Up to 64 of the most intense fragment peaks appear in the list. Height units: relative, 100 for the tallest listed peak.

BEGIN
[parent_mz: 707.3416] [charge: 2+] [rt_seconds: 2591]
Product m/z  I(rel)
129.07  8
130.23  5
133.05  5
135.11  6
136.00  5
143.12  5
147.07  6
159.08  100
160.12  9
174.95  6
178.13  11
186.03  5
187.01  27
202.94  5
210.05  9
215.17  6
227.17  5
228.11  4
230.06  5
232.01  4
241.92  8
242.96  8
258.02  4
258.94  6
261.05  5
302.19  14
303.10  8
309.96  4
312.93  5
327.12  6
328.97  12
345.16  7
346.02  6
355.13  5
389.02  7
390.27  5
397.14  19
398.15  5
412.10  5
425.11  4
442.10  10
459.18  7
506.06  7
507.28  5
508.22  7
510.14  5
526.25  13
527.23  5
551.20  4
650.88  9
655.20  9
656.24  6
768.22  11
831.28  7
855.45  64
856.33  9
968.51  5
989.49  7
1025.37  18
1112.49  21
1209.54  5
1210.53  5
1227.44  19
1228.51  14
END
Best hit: SVDSGISLEESYK (confidence 0.99)
PTMs: none; Molecular formula: C60H96N14O25; Calculated monoisotopic mass: 1412.6671 Da; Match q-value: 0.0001; Neutral mass: 1412.669 Da
Peak annotations: y1-H2O at 129.07; y1 at 147.07; a2 at 159.08; b2 at 187.01; b3 at 302.19; y2 at 309.96; b4 at 389.02; y3 at 397.14; y3 iso1 at 398.15; y4-H2O at 508.22; y4 at 526.25; y4 iso1 at 527.23; y5 at 655.20; y6 at 768.22; y7 at 855.45; y7 iso1 at 856.33; y8 at 968.51; a10 at 989.49; y9 at 1025.37; y10 at 1112.49; y11-H2O at 1209.54; y11 at 1227.44; y11 iso1 at 1228.51

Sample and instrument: The peptides come from proteins digested with trypsin. Fragmentation was carried out by HCD. The fragment scans are low resolution (about ±0.5 m/z).